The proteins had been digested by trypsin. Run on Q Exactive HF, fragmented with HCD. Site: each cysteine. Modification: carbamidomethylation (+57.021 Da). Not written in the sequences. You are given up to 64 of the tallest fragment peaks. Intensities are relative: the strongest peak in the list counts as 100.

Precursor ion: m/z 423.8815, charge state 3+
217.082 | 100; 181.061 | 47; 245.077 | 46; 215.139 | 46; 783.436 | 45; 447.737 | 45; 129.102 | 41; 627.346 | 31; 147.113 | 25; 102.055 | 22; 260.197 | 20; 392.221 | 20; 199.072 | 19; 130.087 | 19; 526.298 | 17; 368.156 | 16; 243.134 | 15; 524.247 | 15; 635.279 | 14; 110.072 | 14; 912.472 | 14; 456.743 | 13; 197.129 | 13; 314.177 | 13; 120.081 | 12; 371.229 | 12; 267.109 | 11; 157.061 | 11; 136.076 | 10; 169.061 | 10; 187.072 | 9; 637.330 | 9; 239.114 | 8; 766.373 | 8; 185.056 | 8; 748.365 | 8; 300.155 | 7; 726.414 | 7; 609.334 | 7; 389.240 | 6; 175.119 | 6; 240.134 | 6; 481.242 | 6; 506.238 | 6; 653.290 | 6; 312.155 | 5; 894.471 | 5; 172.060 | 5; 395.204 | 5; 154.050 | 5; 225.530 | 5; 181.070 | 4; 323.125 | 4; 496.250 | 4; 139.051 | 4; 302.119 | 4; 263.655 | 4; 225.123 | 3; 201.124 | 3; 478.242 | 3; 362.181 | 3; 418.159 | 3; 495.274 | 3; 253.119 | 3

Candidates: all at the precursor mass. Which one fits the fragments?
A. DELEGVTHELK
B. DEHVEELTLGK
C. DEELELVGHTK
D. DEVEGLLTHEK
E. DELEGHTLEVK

Candidate A, DELEGVTHELK. Ion types: b and y; matched: 13 for A, 2 for B, 4 for C, 4 for D and 7 for E.

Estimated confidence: very strong
Fragment ions: 102.055 immonium E, 110.072 immonium H, 129.102 y1-H2O+, 130.087 y1-NH3+, 147.113 y1+, 169.061 internal EG-H2O, 187.072 internal EG, 201.124 internal VT, 215.139 internal EL-CO, 217.082 a2+, 225.123 internal EL-H2O, 239.114 internal TH, 243.134 internal EL, 245.077 b2+, 260.197 y2+, 263.655 y4++, 267.109 internal HE, 300.155 internal LEG, 314.177 y5++, 368.156 internal THE, 371.229 y3-H2O+, 389.240 y3+, 392.221 y7++, 395.204 internal GVTH, 447.737 y8-H2O++, 456.743 y8++, 481.242 internal THEL, 526.298 y4+, 609.334 y5-H2O+, 627.346 y5+, 726.414 y6+, 783.436 y7+, 894.471 y8-H2O+, 912.472 y8+